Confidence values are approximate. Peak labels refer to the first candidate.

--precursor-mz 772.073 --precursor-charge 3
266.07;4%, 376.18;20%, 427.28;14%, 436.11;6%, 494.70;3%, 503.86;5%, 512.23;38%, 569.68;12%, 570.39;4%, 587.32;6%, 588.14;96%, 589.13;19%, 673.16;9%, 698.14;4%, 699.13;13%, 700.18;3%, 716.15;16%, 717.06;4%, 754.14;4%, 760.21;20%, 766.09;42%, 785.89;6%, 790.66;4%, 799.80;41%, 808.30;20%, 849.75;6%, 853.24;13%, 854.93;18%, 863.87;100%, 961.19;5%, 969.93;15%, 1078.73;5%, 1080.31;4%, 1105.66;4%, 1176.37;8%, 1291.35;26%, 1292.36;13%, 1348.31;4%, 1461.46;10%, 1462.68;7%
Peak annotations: y1 = 376.18 | y5 2+ or y10-NH3 3+ = 427.28 | y7 2+ = 512.23 | y8 2+ = 569.68 | y3 = 588.14 | y3 iso1 = 589.13 | b4 = 673.16 | y4-H2O = 698.14 | y4-NH3 = 699.13 | y4-NH3 iso1 = 700.18 | y4 = 716.15 | y4 iso1 = 717.06 | b5 = 760.21 | parent-H2O 3+ = 766.09 | b14-H2O 2+ = 790.66 | b14 2+ = 799.80 | y5 = 853.24 | b15-H2O 2+ = 854.93 | b15 2+ = 863.87 | b17 2+ = 969.93 | b10 = 1176.37 | b11 = 1291.35 | b11 iso1 = 1292.36 | b12 = 1348.31 | b13 = 1461.46
Top candidate: (tmt)-TQTISNSGSAN(deam)GIHQPDK(tmt) 0.98
Elemental formula: C91[13C]8H162N26[15N]2O35
Backbone bonds with an ion: 9 of 17
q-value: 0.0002
Neutral mass: 2313.197 Da
Order not shown by the fragments: T1-I4, N6-A10, P16-D17

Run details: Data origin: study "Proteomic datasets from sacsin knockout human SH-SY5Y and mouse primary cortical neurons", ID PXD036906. The sample under study is from Mus musculus. Enzymatic digestion was performed using trypsin. Fragmentation type: CID. Fragment masses are of low resolution, good to about 0.5 m/z.